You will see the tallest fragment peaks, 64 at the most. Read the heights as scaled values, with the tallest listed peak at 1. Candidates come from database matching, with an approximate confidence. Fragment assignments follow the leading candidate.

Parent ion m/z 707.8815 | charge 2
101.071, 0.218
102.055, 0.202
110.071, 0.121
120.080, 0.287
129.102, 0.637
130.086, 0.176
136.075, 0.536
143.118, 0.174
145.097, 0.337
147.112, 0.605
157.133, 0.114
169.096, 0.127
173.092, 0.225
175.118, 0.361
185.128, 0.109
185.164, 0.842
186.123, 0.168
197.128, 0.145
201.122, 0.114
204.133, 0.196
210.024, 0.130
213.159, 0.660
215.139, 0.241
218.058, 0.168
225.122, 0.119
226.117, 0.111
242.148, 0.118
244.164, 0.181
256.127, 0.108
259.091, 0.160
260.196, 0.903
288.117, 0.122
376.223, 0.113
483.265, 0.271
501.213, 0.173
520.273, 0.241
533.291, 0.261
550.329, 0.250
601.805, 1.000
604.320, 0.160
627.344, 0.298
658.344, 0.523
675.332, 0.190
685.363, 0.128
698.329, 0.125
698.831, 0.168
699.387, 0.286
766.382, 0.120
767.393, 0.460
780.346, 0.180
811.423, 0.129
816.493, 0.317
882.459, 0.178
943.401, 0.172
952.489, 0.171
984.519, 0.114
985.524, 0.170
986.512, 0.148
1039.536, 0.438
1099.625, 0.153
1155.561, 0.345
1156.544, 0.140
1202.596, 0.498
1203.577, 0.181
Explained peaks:
- 129.102: y1-H2O
- 130.086: y1-NH3
- 136.075: imm. Y
- 147.112: y1
- 185.164: a2
- 213.159: b2
- 260.196: y2
- 376.223: b3
- 520.273: y9 2+
- 533.291: y5
- 601.805: y10 2+
- 604.320: y6
- 658.344: y11 2+
- 767.393: y7
- 811.423: b6
- 882.459: b7
- 952.489: y8
- 1039.536: y9
- 1155.561: b10
- 1202.596: y10
First choice: VLYSK[Carbamidomethyl]YAGTDIK [0.75]; another sequence or form [0.25]
Precursor neutral mass: 1413.748 Da

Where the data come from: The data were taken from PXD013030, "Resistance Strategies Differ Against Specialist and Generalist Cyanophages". Sample conditions: organism: Synechococcus; treatment: cyanophage infection. The proteins were cleaved with trypsin. The measurements used Q Exactive as the mass spectrometer and HCD for fragmentation.